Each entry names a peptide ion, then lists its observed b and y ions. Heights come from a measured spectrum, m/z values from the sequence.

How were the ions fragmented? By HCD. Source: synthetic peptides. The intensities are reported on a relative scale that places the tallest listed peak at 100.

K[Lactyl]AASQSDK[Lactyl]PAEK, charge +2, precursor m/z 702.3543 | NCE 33
147.113	7	y1
272.160	51	b2
276.155	8	y2
343.198	69	b3
347.193	6	y3
430.230	7	b4
444.245	100	y4
480.735	1	b8^2
487.743	1	y8^2
558.288	3	b5
644.361	33	y5
759.388	11	y6
760.347	4	b7
846.420	37	y7
960.463	3	b8
974.479	17	y8
1061.511	52	y9
1128.553	1	b10
1132.548	82	y10
1203.585	28	y11

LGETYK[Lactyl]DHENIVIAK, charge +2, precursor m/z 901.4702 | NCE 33
147.113	100	y1
171.113	19	b2
218.150	57	y2
300.155	25	b3
331.234	36	y3
401.203	11	b4
430.302	21	y4
630.281	19	b10^2
686.823	21	b11^2
701.372	17	y11^2
736.357	13	b12^2
751.896	12	y12^2
923.531	15	y8
1038.558	24	y9
1238.674	12	y10
1259.554	24	b10
1372.638	36	b11
1471.706	37	b12
1584.790	19	b13

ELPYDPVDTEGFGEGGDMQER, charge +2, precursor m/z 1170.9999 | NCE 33
175.119	52	y1
563.261	57	y4
792.331	55	y7
978.395	100	y9
1125.463	34	y10
1182.484	75	y11
1412.575	54	y13

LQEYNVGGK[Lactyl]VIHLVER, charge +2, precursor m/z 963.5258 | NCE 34
175.119	14	y1
242.150	42	b2
304.162	10	y2
371.193	24	b3
403.230	15	y3
516.314	15	y4
534.256	3	b4
590.346	3	y10^2
639.880	3	y11^2
648.299	2	b5
653.373	31	y5
696.902	3	y12^2
747.367	5	b6
766.457	20	y6
778.433	2	y13^2
842.954	3	y14^2
865.525	16	y7
1061.526	2	b9
1065.641	6	y8
1122.663	19	y9
1179.684	100	y10
1278.753	25	y11
1392.796	28	y12
1410.738	4	b12
1555.859	13	y13
1684.902	10	y14

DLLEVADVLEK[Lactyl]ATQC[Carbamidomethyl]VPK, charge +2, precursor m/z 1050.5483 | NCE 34
147.113	23	y1
229.118	81	b2
244.166	100	y2
342.202	66	b3
471.245	64	b4
570.313	28	b5
756.377	22	b7
855.446	13	b8

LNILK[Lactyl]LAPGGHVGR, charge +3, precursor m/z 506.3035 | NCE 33
175.119	4	y1
228.134	66	b2
232.140	6	y2
234.638	2	y4^2
263.148	2	y5^2
291.659	3	y6^2
327.713	1	b5^2
331.209	6	y3
340.185	61	y7^2
341.218	18	b3
375.704	12	y8^2
432.246	1	y9^2
454.302	4	b4
468.268	3	y4
525.289	6	y5
532.304	6	y10^2
582.311	20	y6
588.846	3	y11^2
654.419	7	b5
679.363	100	y7
750.401	46	y8
767.503	2	b6
863.485	34	y9
1063.601	8	y10
1176.685	2	y11

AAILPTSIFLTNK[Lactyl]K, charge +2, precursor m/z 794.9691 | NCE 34
143.081	11	b2
147.113	8	y1
256.166	100	b3
347.229	12	y2
369.250	5	b4
461.272	18	y3
562.320	31	y4
562.322	31	y9^2
610.848	9	y10^2
667.390	2	y11^2
675.404	22	y5
822.472	37	y6
935.556	8	y7
1022.588	21	y8
1123.636	18	y9
1220.688	98	y10
1333.773	8	y11

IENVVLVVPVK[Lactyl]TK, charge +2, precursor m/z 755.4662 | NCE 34
147.113	7	y1
243.134	26	b2
248.160	1	y2
357.177	48	b3
448.277	21	y3
456.245	23	b4
547.345	2	y4
555.314	11	b5
644.398	100	y5
668.398	4	b6
743.466	34	y6
767.466	2	b7
842.535	27	y7
955.619	49	y8
1054.687	39	y9
1153.755	3	y10
1267.798	3	y11